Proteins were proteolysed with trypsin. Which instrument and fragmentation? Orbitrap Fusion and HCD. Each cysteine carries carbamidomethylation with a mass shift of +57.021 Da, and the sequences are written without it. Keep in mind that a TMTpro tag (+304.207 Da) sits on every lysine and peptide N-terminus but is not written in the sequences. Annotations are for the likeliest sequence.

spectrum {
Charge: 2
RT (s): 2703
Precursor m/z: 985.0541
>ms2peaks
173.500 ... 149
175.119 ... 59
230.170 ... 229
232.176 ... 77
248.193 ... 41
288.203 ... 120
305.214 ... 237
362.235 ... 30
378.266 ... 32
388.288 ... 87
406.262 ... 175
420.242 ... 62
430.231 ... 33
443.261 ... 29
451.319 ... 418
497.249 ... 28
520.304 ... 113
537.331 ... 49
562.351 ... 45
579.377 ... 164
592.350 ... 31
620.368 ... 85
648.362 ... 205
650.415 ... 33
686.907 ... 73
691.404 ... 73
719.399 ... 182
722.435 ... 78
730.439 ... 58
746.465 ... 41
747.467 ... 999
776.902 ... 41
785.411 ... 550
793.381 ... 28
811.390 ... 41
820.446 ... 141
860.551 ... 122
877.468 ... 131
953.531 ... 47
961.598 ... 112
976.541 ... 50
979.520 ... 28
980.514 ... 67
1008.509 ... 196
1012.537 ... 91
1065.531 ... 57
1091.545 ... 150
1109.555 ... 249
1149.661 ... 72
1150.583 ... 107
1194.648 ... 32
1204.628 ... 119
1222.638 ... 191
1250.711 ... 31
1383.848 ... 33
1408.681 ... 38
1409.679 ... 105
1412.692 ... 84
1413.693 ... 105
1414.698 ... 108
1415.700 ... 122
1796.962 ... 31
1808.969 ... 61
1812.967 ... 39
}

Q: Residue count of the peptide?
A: It has 13 residues.

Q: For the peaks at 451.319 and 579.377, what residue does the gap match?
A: Spacing 128.058 -> glutamine (Q), residue mass 128.059.

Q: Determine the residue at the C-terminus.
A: Lysine, written K.

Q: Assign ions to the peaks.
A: [(451.319, "y1"), (579.377, "y2"), (650.415, "y3"), (747.467, "y4"), (860.551, "y5"), (961.598, "y6"), (1149.661, "y8"), (1250.711, "y9"), (406.262, "b1"), (520.304, "b2"), (648.362, "b3"), (719.399, "b4"), (820.446, "b5"), (877.468, "b6"), (1008.509, "b7"), (1109.555, "b8"), (1222.638, "b9"), (562.351, "y2-NH3"), (730.439, "y4-NH3"), (1091.545, "b8-H2O"), (1204.628, "b9-H2O"), (378.266, "a1"), (620.368, "a3"), (691.404, "a4"), (980.514, "a7"), (1194.648, "a9"), (976.541, "precursor-NH3^2"), (305.214, "tag ion")]

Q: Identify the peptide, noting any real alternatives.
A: TNQATGMTLPAQK
Estimated confidence: confident
Other candidates: none close

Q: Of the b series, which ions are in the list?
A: b1, b2, b3, b4, b5, b6, b7, b8 and b9.